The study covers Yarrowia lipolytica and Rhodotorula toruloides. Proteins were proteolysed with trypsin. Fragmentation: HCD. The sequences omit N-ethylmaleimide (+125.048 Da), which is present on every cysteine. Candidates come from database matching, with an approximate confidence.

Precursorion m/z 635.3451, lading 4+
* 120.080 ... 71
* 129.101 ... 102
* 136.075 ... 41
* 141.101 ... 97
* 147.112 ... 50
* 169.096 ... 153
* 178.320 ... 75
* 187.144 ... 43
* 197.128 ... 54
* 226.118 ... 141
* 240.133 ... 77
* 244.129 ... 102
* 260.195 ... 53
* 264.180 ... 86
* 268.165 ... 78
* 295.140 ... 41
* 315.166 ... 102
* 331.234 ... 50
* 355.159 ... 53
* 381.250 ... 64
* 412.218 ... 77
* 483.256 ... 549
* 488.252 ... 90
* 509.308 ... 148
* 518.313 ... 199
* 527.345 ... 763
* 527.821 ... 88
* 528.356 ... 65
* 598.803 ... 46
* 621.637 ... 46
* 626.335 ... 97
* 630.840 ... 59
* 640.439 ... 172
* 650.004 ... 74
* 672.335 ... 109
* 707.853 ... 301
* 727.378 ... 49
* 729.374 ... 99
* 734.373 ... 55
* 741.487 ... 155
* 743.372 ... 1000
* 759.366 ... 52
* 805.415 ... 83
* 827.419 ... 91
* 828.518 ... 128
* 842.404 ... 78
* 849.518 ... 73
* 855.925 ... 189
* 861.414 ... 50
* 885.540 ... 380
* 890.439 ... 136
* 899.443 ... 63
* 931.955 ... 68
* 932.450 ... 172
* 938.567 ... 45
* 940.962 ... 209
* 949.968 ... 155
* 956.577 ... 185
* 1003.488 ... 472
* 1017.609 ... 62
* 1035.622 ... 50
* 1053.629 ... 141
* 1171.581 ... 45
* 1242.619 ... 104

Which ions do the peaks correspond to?
mz,ion
147.112,y1 +K
260.195,y2 +L
331.234,y3 +A
264.180,y5 2+ +PV
640.439,y6 +I
741.487,y7 +T
828.518,y8 +S
885.540,y9 +G
956.577,y10 +A
1053.629,y11 +P
244.129,b2 +KD
412.218,b4 +PA
483.256,b5 +A
727.378,b7 +PF
842.404,b8 +D
598.803,b11 2+ +KPE
672.335,b12 2+ +F
707.853,b13 2+ +A
743.372,b14 2+ +A
827.419,b16 2+ +PA
855.925,b17 2+ +G
899.443,b18 2+ +S
949.968,b19 2+ +T
129.101,y1-H2O
938.567,y10-H2O
1035.622,y11-H2O
518.313,y11-H2O 2+
226.118,b2-H2O
734.373,b14-H2O 2+
890.439,b18-H2O 2+
940.962,b19-H2O 2+
630.840,prec-H2O 4+
141.101,internal PA-CO
169.096,internal PA
197.128,internal PV
240.133,internal PAA
268.165,internal PVA
355.159,internal DPAA
381.250,internal IPVA
488.252,internal PFDK
120.080,imm(F)

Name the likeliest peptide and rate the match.
KDPAAPFDKPEFAAPAGSTIPVALK - 0.99

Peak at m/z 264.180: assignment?
The peak at m/z 264.180 comes from y5 2+, that is, the last 5 residues (PVALK), charge 2+.

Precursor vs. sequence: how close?
The mass error is -0.7 ppm, as the calculated m/z is 635.3455.

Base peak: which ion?
The peak at m/z 743.372 is assigned to b14 2+, which represents the first 14 residues (KDPAAPFDKPEFAA), charge 2+.